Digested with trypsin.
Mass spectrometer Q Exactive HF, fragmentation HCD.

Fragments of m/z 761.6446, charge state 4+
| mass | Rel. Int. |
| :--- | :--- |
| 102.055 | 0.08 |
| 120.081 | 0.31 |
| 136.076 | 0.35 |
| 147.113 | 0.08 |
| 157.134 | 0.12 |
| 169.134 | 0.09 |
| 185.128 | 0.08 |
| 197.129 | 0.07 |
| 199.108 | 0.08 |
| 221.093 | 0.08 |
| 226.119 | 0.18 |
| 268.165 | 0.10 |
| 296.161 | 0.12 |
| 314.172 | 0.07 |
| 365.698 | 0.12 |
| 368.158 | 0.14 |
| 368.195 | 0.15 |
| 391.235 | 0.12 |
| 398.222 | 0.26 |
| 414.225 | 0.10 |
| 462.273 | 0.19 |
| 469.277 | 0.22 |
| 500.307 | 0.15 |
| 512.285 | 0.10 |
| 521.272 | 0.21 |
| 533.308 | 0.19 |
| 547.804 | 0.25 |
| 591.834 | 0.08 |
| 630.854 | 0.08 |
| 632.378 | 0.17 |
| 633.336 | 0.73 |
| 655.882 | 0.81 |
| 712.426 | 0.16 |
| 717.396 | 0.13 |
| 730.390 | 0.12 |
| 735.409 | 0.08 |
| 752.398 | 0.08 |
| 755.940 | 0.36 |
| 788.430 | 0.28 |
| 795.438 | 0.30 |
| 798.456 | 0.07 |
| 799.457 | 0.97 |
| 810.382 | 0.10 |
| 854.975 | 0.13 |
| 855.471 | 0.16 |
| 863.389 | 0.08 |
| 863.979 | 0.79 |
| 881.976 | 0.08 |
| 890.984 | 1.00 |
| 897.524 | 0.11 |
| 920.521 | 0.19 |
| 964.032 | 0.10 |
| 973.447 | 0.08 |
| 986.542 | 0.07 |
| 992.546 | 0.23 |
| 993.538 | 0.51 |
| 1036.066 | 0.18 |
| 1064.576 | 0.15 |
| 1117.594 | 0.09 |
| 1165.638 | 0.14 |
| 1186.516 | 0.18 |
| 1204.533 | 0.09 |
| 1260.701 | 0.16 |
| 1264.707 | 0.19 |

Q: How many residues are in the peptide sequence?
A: Number of residues: 28.

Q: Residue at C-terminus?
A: K, that is, lysine.

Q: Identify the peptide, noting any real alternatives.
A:
  YGFLGGSQYSGSLESSIPVDVARQRELK: 99%

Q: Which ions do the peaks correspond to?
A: [(147.113, "y1"), (500.307, "y8++"), (655.882, "y11++"), (712.426, "y12++"), (755.940, "y13++"), (799.457, "y14++"), (533.308, "y14+++"), (863.979, "y15++"), (920.521, "y16++"), (964.032, "y17++"), (992.546, "y18++"), (1036.066, "y19++"), (1117.594, "y20++"), (221.093, "b2"), (368.158, "b3"), (810.382, "b8"), (973.447, "b9"), (1204.533, "b12"), (854.975, "y15-H2O++"), (855.471, "y15-NH3++"), (1186.516, "b12-H2O"), (169.134, "int(PV-CO)"), (197.129, "int(PV)"), (314.172, "int(VDV)"), (102.055, "immonium E"), (120.081, "immonium F"), (136.076, "immonium Y")]

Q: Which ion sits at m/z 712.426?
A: The identity of the m/z 712.426 peak is y12++: the last 12 residues (IPVDVARQRELK), charge 2+.

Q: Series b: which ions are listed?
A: b2, b3, b8, b9 and b12.

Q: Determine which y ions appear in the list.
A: y1, y8, y11, y12, y13, y14, y15, y16, y17, y18, y19 and y20.